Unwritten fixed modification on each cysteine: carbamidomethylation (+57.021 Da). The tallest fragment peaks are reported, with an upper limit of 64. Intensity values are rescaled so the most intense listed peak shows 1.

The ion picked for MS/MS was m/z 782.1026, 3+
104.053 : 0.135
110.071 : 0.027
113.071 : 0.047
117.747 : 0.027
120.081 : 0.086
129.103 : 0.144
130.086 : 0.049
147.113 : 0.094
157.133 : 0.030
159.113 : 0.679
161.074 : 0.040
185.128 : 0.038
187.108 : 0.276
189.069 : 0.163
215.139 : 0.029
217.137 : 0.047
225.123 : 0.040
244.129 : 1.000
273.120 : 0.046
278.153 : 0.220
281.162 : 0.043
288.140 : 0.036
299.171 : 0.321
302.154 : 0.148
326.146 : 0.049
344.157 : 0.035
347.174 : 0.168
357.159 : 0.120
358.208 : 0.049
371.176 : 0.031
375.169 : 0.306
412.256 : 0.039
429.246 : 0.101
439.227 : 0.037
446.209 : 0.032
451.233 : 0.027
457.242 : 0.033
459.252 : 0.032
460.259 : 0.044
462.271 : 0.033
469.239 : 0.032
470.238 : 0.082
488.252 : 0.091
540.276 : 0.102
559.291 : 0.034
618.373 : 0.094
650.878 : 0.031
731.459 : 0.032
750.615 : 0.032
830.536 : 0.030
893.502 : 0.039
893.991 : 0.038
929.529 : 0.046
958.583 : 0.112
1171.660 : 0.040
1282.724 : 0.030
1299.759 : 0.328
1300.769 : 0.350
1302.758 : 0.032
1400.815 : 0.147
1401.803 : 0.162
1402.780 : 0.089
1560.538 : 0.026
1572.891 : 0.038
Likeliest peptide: SVGMIAGGTGITPMLQVIRAIMK
ID confidence: 99%
Modified residues: none
Elemental formula: C102H182N28O28S3
Error: +0.8 ppm
Share of listed intensity explained: 79%
Cleavages seen: 14 of 22
From protein: NADH-cytochrome b5 reductase 3 (CYB5R3, P00387)
Position in protein: 174-196
Peak assignments: 104.053: imm(M), 129.103: y1-H2O, 130.086: y1-NH3, 147.113: y1, 157.133: internal IA-CO, 159.113: a2, 161.074: internal GM-CO, 185.128: internal IA, 187.108: b2, 189.069: internal GM, 215.139: internal IT, 244.129: b3, 273.120: internal GGTG, 278.153: y2, 299.171: internal IAGG, 302.154: internal GMI, 347.174: a4, 357.159: b4-H2O, 375.169: b4, 460.259: a5, 462.271: y4, 470.238: b5-H2O, 488.252: b5, 559.291: b6, 618.373: y5, 731.459: y6, 830.536: y7, 893.502: y17++, 958.583: y8, 1282.724: y11-NH3, 1299.759: y11, 1300.769: y11 isotope, 1400.815: y12

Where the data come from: Sample species: Homo sapiens. The sample: material: cells; method: Q Exactive LC-MS/MS. Spectra were acquired by HCD fragmentation.